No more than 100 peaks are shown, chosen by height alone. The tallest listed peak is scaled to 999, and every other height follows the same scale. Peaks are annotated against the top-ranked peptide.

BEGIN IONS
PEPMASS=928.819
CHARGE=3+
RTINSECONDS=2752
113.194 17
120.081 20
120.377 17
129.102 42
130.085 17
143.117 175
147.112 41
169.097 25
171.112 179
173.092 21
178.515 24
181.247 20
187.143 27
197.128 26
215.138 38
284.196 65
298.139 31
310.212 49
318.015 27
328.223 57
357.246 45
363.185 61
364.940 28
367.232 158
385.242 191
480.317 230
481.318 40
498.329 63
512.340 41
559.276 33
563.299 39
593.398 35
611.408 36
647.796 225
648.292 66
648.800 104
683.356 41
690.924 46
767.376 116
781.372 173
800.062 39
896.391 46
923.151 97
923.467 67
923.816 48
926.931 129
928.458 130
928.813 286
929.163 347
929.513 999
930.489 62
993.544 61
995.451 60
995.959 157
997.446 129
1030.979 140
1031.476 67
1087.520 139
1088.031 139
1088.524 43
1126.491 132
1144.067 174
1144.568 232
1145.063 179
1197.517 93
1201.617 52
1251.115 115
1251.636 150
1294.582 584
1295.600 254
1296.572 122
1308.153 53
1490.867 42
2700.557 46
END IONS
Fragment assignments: {"147.112": "y1", "363.185": "y3", "563.299": "y5", "781.372": "y7", "896.391": "y8", "997.446": "y9", "1126.491": "y10", "1197.517": "y11", "1294.582": "y12", "647.796": "y12(2+)", "926.931": "y17(2+)", "995.451": "y18(2+)", "1030.979": "y19(2+)", "1087.520": "y20(2+)", "1144.067": "y21(2+)", "1251.115": "y23(2+)", "171.112": "b2", "284.196": "b3", "385.242": "b4", "498.329": "b5", "611.408": "b6", "1490.867": "b14", "129.102": "y1-H2O", "130.085": "y1-NH3", "173.092": "y3-H2O(2+)", "367.232": "b4-H2O", "480.317": "b5-H2O", "593.398": "b6-H2O", "993.544": "b19-H2O(2+)", "143.117": "a2", "357.246": "a4", "923.151": "parent-NH3(3+)", "928.813": "parent(3+)", "169.097": "int PA", "187.143": "int LT-CO", "197.128": "int LT-H2O", "215.138": "int LT", "298.139": "int PAE", "310.212": "int LTI-H2O", "328.223": "int LTI", "481.318": "b5-H2O isotope", "1031.476": "y19(2+) isotope", "1088.031": "y20(2+) isotope", "1088.524": "y20(2+) 2nd isotope", "1144.568": "y21(2+) isotope", "1145.063": "y21(2+) 2nd isotope"}
Peptide matches:
1. AVLTILLAHKQSSQPAETDSMSLSEK	99%
Modifications: none | Elemental formula: C119H202N32O42S | Share of listed intensity explained: 61% | Cleavages seen: 17 of 25 | Source protein: Zinc finger C3HC-type protein 1 (ZC3HC1, Q86WB0) | Location: 460-485 | Organism: Homo sapiens | Precursor neutral mass: 2783.435 Da | Stretches of unproven order: A1-V2, K10-Q14, S20-M21, S22-L23, S24-E25

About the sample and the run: Source species: Homo sapiens. The enzyme used for digestion was trypsin. These are HCD spectra.